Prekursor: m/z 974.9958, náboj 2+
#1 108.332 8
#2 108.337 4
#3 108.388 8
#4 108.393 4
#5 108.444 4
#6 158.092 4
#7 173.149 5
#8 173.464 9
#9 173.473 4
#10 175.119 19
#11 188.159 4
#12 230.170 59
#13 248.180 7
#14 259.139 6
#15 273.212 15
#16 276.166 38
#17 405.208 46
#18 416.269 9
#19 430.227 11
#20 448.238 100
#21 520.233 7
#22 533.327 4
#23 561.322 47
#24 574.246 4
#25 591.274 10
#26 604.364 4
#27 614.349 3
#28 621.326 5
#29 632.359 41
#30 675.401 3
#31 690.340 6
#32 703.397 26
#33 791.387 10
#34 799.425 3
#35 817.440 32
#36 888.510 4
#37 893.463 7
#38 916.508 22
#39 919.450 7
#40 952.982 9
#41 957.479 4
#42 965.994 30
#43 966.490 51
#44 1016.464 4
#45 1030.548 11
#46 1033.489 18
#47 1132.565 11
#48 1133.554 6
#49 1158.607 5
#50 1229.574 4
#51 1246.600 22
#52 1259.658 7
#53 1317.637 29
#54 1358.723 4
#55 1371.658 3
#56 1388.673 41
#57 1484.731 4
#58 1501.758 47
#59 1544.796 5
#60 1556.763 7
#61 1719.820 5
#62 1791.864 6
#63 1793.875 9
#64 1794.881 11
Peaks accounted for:
* 175.12 = y1 +R
* 276.17 = y2 +T
* 405.21 = y3 +E
* 520.23 = y4 +D
* 591.27 = y5 +A
* 690.34 = y6 +V
* 791.39 = y7 +T
* 919.45 = y8 +Q
* 1033.49 = y9 +N
* 1132.57 = y10 +V
* 1246.60 = y11 +N
* 1317.64 = y12 +A
* 1388.67 = y13 +A
* 1501.76 = y14 +L
* 448.24 = b1 +(tmt)-W(diox)
* 561.32 = b2 +L
* 632.36 = b3 +A
* 703.40 = b4 +A
* 817.44 = b5 +N
* 916.51 = b6 +V
* 1030.55 = b7 +N
* 1158.61 = b8 +Q
* 1259.66 = b9 +T
* 1358.72 = b10 +V
* 1544.80 = b12 +AD
* 158.09 = y1-NH3
* 259.14 = y2-NH3
* 574.25 = y5-NH3
* 1016.46 = y9-NH3
* 1229.57 = y11-NH3
* 1371.66 = y13-NH3
* 1484.73 = y14-NH3
* 614.35 = b3-H2O
* 799.43 = b5-H2O
* 533.33 = a2
* 604.36 = a3
* 675.40 = a4
* 888.51 = a6
* 965.99 = precursor-H2O(2+)
* 966.49 = precursor-NH3(2+)
* 230.17 = intact tag
Best hit: (tmt)-W(diox)LAANVNQTVADETR
Probability correct: 90%
Molecular formula: C80[13C]4H134N23[15N]O29 | Monoisotopic mass: 1947.9853 Da | Explained intensity: 84% | Backbone bonds with an ion: 14 of 14 | Taxon: Chaetomium thermophilum

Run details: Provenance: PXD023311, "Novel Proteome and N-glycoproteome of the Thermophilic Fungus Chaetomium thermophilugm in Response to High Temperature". Taxon: Thermochaetoides thermophila. Experimental condition: strain: CGMCC 3.17990; material: mycelium; medium: CCM medium; time: 3 days growth; temperature: 30, 50 and 55 °C mixed in one TMT set; fraction: 15. Digestion was done with trypsin. Setup: Q Exactive Plus, HCD.